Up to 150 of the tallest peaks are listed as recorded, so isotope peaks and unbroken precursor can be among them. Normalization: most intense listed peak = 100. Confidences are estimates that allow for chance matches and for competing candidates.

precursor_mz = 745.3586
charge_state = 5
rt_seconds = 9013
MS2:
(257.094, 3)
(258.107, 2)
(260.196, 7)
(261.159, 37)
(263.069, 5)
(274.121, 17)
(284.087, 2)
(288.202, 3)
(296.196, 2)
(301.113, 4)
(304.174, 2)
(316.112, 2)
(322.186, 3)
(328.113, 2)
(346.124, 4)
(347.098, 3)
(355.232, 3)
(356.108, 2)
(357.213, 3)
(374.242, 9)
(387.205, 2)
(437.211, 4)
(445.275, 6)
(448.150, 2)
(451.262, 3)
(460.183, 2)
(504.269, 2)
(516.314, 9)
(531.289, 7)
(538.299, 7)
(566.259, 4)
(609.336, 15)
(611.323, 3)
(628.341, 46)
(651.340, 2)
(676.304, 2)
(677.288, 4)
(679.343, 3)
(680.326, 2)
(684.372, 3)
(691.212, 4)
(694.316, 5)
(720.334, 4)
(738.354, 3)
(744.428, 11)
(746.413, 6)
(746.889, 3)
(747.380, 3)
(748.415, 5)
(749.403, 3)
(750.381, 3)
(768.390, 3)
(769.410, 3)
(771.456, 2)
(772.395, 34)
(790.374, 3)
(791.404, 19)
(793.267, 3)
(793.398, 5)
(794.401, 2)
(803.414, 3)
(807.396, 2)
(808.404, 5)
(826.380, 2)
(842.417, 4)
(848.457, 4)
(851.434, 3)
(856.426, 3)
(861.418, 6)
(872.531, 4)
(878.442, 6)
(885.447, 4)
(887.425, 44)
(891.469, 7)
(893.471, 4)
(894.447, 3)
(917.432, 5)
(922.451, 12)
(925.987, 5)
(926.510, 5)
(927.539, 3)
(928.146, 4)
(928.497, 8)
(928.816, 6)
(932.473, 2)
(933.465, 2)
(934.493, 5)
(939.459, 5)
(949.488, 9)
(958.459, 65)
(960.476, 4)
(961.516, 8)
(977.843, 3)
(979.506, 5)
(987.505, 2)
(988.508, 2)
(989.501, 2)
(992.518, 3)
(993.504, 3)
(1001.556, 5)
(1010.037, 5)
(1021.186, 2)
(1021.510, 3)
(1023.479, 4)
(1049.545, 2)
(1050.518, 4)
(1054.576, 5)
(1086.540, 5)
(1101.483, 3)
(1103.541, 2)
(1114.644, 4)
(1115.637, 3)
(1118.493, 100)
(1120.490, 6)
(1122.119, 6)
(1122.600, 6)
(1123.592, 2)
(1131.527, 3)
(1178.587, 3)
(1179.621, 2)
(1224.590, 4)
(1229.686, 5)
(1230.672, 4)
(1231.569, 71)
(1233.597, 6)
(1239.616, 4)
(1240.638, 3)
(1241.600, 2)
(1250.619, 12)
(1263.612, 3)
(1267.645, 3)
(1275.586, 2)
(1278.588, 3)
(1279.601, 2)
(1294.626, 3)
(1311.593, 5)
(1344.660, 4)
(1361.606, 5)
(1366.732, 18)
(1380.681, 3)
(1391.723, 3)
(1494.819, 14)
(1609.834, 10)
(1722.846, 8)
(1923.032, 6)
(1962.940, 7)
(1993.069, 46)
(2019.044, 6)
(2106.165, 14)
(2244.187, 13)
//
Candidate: NADM[+15.9949]SEEMQEDAIHIAAGAIDKHDLEKDIAANIK
Chance of being right: 0.90
Not ruled out: NADMSEEM[+15.9949]QEDAIHIAAGAIDKHDLEKDIAANIK [0.10]
These differ only in where the modification sits.
Calculated monoisotopic mass: 3721.7564 Da; Mass error: +0.1 ppm; Cleavages seen: 19 of 33; Source protein: Dynein light chain (DLC, Q94758); Location: 10-43; Taxon: Schistosoma mansoni; Measured neutral mass: 3721.757 Da; Order not shown by the fragments: N1-D3, S5-E7, M8-I13, G18-I20, K27-I29, I33-K34
Identified fragments for the first candidate: 1993.069 [y19], 1366.732 [y12], 1494.819 [y13], 2106.165 [y20], 1609.834 [y14], 516.314 [y5], 374.242 [y3], 961.516 [y18++], 260.196 [y2], 1122.119 [y21++], 445.275 [y4], 1361.606 [b25++], 1229.686 [y11], 748.415 [y21+++], 925.987 [y17++], 1001.556 [y9], 1114.644 [y10], 872.531 [y8], 301.113 [b3], 1391.723 [y26-NH3++], 793.267 [b7], 357.213 [y3-NH3], 284.087 [b3-NH3], 448.150 [b4]

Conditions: The sample was sourced from Schistosoma mansoni. Sample conditions: material: male posterior third (back end); time: adult, 45 days after mouse infection; sex: male. The protease here was trypsin.